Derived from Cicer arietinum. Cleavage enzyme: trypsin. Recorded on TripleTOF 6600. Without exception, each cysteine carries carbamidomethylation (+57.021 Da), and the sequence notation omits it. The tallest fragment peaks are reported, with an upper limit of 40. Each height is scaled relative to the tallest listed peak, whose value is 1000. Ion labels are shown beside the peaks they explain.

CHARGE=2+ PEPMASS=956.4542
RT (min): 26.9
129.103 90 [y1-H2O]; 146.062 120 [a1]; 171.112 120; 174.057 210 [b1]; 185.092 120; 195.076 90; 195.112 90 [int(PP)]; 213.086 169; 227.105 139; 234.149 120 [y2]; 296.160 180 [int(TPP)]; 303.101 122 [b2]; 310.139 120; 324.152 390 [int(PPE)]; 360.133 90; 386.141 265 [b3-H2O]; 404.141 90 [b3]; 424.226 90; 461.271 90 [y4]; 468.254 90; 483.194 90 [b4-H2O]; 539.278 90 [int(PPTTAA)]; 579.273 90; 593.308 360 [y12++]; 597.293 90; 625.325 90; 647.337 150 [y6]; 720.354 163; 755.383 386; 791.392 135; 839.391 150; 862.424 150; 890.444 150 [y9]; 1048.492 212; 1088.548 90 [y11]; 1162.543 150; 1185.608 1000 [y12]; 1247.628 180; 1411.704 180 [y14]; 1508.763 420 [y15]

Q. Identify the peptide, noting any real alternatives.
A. (+42.01)-METPPEPPTTAAGENISK
P(correct): 99%

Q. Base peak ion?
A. The peak at m/z 1185.608 is the ion y12, which here means the last 12 residues (PPTTAAGENISK), charge 1+.

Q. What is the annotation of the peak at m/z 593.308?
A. The peak at m/z 593.308 is y12++: the last 12 residues (PPTTAAGENISK), charge 2+.